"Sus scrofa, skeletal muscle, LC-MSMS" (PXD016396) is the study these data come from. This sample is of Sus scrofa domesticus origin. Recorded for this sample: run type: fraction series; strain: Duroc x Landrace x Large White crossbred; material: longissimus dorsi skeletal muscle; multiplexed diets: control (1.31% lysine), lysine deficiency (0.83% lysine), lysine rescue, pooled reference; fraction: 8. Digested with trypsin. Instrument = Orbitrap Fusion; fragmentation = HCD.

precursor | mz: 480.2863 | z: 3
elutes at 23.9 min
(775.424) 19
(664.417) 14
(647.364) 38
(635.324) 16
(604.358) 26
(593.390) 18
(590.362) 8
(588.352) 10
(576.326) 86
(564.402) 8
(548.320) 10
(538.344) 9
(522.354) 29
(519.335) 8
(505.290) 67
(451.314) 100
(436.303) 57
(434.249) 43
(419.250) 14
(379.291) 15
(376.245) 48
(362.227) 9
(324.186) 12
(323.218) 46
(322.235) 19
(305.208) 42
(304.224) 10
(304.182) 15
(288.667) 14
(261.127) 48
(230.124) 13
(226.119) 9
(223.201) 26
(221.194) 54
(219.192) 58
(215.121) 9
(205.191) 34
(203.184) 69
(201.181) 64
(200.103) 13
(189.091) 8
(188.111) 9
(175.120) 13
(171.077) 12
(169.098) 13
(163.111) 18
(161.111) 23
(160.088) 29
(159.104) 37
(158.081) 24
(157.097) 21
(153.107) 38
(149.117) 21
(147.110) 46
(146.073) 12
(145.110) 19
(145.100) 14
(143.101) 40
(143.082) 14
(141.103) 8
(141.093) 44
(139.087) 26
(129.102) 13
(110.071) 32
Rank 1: [iTRAQ8plex]-AEAAQAAAK[iTRAQ8plex] (0.99)
Precursor mass error: -2.1 ppm | Explained intensity: 24% | Bonds covered: 8 of 8 | Source protein: Guanylate binding protein 1 (GBP1, W5TZE9) | Species: Sus scrofa | Neutral mass: 1437.837 Da | Stretches of unproven order: none
Assigned peaks:
(775.424) 19 "b5"
(664.417) 14 "y4"
(647.364) 38 "b4"
(635.324) 16 "none"
(604.358) 26 "none"
(593.390) 18 "y3"
(590.362) 8 "none"
(588.352) 10 "none"
(576.326) 86 "b3"
(564.402) 8 "none"
(548.320) 10 "none"
(538.344) 9 "none"
(522.354) 29 "y2"
(519.335) 8 "none"
(505.290) 67 "b2"
(451.314) 100 "y1"
(436.303) 57 "none"
(434.249) 43 "none"
(419.250) 14 "none"
(379.291) 15 "none"
(376.245) 48 "b1"
(362.227) 9 "none"
(324.186) 12 "none"
(323.218) 46 "none"
(322.235) 19 "none"
(305.208) 42 "none"
(304.224) 10 "none"
(304.182) 15 "none"
(288.667) 14 "none"
(261.127) 48 "none"
(230.124) 13 "none"
(226.119) 9 "none"
(223.201) 26 "none"
(221.194) 54 "none"
(219.192) 58 "none"
(215.121) 9 "none"
(205.191) 34 "none"
(203.184) 69 "none"
(201.181) 64 "none"
(200.103) 13 "none"
(189.091) 8 "none"
(188.111) 9 "none"
(175.120) 13 "none"
(171.077) 12 "none"
(169.098) 13 "none"
(163.111) 18 "none"
(161.111) 23 "none"
(160.088) 29 "none"
(159.104) 37 "none"
(158.081) 24 "none"
(157.097) 21 "none"
(153.107) 38 "none"
(149.117) 21 "none"
(147.110) 46 "none"
(146.073) 12 "none"
(145.110) 19 "none"
(145.100) 14 "none"
(143.101) 40 "none"
(143.082) 14 "none"
(141.103) 8 "none"
(141.093) 44 "none"
(139.087) 26 "none"
(129.102) 13 "none"
(110.071) 32 "none"